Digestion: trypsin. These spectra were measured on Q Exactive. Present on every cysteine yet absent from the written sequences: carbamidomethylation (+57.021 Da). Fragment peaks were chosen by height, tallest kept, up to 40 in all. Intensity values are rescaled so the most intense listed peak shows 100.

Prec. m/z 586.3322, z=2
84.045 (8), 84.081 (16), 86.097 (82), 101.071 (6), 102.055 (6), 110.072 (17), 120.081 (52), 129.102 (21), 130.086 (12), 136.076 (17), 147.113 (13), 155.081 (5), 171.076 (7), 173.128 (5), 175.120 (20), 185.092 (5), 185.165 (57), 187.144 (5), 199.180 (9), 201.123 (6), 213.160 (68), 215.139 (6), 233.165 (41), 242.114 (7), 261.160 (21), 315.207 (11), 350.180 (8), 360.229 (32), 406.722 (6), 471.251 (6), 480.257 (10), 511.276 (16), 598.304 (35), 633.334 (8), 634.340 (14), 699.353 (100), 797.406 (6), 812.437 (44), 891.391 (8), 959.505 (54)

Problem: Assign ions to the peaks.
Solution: 175.120 (y1), 511.276 (y5), 598.304 (y6), 699.353 (y7), 350.180 (y7++), 812.437 (y8), 406.722 (y8++), 959.505 (y9), 480.257 (y9++), 213.160 (b2), 360.229 (b3), 471.251 (y9-H2O++), 185.165 (a2), 187.144 (int(IT-CO)), 215.139 (int(IT)), 233.165 (int(LF-CO)), 261.160 (int(LF)), 86.097 (Imm-L/I), 110.072 (Imm-H), 120.081 (Imm-F)

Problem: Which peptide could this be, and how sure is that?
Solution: VLFITSGAAHR (99%)

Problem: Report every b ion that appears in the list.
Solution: b2 and b3.